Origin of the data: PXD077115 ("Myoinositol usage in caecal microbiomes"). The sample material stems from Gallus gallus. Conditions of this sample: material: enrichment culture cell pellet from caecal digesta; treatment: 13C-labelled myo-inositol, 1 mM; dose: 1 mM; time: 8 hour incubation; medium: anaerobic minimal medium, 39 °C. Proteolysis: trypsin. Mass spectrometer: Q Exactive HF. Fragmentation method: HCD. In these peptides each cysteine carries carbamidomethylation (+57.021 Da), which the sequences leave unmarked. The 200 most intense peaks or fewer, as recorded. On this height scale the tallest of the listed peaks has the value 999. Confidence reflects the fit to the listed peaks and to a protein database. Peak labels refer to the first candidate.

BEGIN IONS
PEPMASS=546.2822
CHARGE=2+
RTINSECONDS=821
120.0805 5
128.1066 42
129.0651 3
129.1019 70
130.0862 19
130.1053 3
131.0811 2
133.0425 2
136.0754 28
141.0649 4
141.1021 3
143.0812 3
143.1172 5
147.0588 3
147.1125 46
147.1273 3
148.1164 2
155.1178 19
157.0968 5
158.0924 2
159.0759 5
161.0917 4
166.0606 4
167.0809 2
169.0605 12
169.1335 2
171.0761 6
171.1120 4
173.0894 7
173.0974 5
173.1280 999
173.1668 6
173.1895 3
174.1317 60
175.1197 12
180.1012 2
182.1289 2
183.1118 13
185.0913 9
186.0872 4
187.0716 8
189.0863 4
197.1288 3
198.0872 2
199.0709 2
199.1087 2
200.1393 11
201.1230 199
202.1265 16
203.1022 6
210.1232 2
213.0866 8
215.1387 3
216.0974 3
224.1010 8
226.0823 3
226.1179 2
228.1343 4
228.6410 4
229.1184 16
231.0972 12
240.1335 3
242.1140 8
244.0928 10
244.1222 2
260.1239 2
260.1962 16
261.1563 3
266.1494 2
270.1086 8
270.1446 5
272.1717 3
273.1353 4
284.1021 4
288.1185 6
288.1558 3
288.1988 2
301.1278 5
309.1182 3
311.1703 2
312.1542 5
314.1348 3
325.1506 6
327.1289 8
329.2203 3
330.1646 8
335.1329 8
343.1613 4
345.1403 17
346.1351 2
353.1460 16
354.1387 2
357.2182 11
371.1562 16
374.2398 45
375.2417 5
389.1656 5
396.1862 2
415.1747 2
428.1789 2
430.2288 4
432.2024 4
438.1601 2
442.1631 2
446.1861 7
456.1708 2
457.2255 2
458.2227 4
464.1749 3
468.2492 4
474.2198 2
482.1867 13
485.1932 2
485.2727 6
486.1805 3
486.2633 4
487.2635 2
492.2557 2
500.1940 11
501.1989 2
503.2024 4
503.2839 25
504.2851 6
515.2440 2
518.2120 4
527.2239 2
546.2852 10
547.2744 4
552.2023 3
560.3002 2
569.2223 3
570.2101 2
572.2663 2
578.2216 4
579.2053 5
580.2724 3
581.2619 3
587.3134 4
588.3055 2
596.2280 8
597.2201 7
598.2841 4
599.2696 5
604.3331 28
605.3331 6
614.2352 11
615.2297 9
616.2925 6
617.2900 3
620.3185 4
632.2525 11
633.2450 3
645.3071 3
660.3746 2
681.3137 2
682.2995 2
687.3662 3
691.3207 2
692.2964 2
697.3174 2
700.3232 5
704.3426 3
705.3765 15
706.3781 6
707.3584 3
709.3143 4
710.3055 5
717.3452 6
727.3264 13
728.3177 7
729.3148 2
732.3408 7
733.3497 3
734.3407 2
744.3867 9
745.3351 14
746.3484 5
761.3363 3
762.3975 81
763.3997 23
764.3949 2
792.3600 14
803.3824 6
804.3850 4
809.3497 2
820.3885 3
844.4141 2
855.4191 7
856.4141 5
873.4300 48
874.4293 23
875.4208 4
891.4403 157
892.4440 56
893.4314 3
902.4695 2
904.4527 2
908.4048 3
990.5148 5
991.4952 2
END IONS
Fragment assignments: a2 (173.1280), b2 (201.1230), y8 (891.4403), y7 (762.3975), y1-H2O (129.1019), a2 13C (174.1317), y8 13C (892.4440), y8-H2O (873.4300), y1 (147.1125), y3 (374.2398), y5 (604.3331), y4 (503.2839), y7 13C (763.3997), y8-H2O 13C (874.4293), y1-NH3 (130.0862), internal-TEN (345.1403), y2 (260.1962), b2 13C (202.1265), internal-VE (229.1184), y6 (705.3765), b2-H2O (183.1118), internal-EG-H2O (169.0605), internal-TE (231.0972), internal-NI-CO (200.1393), p++ (546.2852), internal-EN (244.0928), internal-TT-H2O (185.0913), y7-H2O (744.3867), internal-GTT-H2O (242.1140), internal-TE-H2O (213.0866), internal-TEN-H2O (327.1289), internal-EGT-H2O (270.1086), b3 (330.1646), internal-EG (187.0716), internal-TTEN (446.1861), internal-TT (203.1022), y4 13C (504.2851), y4-H2O (485.2727), y5 13C (605.3331), y6 13C (706.3781), internal-EGT (288.1185), internal-EGTT (389.1656), b3-H2O (312.1542), internal-GT (159.0759), y9 (990.5148), y3 13C (375.2417), internal-NI (228.1343), internal-GT-H2O (141.0649), internal-TENI (458.2227), internal-EN-CO (216.0974), internal-EN-H2O (226.0823), y1-H2O 13C (130.1053), y6-H2O (687.3662), internal-GTT (260.1239), internal-GT-CO (131.0811), y1 13C (148.1164)
Peptide: TVEGTTENIK (0.99)
Modifications: none; Chemical formula: C45H78N12O19; Calculated mass: 1090.5506 Da; Share of listed intensity explained: 76%; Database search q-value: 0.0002; Neutral mass: 1090.550 Da